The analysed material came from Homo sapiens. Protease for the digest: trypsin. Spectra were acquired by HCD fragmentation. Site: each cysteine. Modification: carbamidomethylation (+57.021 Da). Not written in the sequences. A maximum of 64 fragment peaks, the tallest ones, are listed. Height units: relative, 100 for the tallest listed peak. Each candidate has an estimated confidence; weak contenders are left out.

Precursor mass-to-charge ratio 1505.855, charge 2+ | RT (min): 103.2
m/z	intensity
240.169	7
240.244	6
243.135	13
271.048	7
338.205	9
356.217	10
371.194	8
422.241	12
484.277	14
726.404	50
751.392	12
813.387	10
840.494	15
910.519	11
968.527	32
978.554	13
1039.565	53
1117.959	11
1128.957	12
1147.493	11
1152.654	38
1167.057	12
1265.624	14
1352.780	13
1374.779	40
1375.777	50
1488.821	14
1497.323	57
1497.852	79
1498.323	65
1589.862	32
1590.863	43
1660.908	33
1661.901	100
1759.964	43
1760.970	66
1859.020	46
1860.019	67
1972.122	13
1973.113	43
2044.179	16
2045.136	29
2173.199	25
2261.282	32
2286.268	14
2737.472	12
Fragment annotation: y3 +FQK (422.241), y6 +SEL (751.392), y12 (1374.779), y13 +N (1488.821), y14 +T (1589.862), y15 +A (1660.908), y16 +V (1759.964), y17 +V (1859.020), y18 +I (1972.122), b2 +EI (243.135), b3 +L (356.217), b6 +EQL (726.404), b8 +LE (968.527), b9 +A (1039.565), b10 +I (1152.654), y25-18^2+ (1375.777), b3-18 (338.205), b18-18 (1860.019), precursor-17^2+ (1497.323), int LEQ (371.194), int ILEQ (484.277), y14 isotope (1590.863), y16 isotope (1760.970)
Call: EILEQLLEAIVVATNPSGRLISELFQK
How sure: 0.98
Could also be: none close
Modified residues: none
Monoisotopic mass: 3009.6750 Da
Protein: Protein polybromo-1 (PBRM1, Q86U86)
Position in protein: 184-210
Species: Homo sapiens
Order not shown by the fragments: E1-I2, E4-L6, L7-E8, P16-I21, S22-L24, F25-K27